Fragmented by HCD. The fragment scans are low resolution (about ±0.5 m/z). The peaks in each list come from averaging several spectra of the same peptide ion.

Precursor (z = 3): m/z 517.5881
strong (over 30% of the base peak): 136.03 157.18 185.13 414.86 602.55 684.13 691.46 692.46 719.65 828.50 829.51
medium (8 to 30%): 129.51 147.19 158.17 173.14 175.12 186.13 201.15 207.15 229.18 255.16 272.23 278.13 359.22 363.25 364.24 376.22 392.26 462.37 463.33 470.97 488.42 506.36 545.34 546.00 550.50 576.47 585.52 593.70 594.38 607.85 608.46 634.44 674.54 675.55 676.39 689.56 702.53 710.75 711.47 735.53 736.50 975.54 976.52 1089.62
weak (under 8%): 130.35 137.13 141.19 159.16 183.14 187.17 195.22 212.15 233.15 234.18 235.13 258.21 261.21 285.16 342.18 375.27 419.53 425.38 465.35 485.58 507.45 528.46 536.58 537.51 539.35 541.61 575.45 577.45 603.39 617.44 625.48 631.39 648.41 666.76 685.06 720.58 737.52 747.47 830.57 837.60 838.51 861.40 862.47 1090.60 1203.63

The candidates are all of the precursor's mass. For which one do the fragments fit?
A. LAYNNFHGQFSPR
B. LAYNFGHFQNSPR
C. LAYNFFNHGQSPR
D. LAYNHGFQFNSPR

Option A: LAYNNFHGQFSPR.

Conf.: 99%
Fragment annotation: 136.03 is imm Y; 157.18 is a2 or y1-H2O; 175.12 is y1; 185.13 is b2; 255.16 is y2-NH3; 272.23 is y2; 359.22 is y3; 414.86 is y7++; 462.37 is b4; 488.42 is y8++; 506.36 is y4; 507.45 is y4 isotope; 545.34 is y9++; 576.47 is b5; 602.55 is y10++; 617.44 is y5-NH3; 631.39 is b11-H2O++; 634.44 is y5; 684.13 is y11++; 691.46 is y6; 692.46 is y6 isotope; 719.65 is y12++; 828.50 is y7; 829.51 is y7 isotope; 975.54 is y8; 976.52 is y8 isotope; 1089.62 is y9; 1090.60 is y9 isotope; 1203.63 is y10